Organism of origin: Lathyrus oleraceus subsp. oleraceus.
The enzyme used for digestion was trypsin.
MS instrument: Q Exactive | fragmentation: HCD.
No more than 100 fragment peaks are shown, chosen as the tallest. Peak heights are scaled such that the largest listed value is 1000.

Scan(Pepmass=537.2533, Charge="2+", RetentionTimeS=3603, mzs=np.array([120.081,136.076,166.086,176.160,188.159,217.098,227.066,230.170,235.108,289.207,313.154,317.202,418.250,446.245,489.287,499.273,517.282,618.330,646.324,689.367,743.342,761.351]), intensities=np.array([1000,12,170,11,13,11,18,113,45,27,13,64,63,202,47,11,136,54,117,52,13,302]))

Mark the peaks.
166.086 (y1+ +F), 313.154 (y2+ +F), 317.202 (b1+ +(tmt)-S), 446.245 (b2+ +E), 517.282 (b3+ +A), 646.324 (b4+ +E), 761.351 (b5+ +D), 499.273 (b3-H2O+), 743.342 (b5-H2O+), 289.207 (a1+), 418.250 (a2+), 489.287 (a3+), 618.330 (a4+), 120.081 (imm(F)), 230.170 (tag ion)

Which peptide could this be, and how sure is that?
(tmt)-SEAEDFF
Confidence: 99%

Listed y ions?
y1 and y2.

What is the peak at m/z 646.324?
The peak at m/z 646.324 is b4+: the first 4 residues (SEAE), charge 1+.

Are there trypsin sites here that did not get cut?
There are none.

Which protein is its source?
Albumin-1 A (P62926, Pisum sativum), residues 109 to 115 (shared; other genes: 7).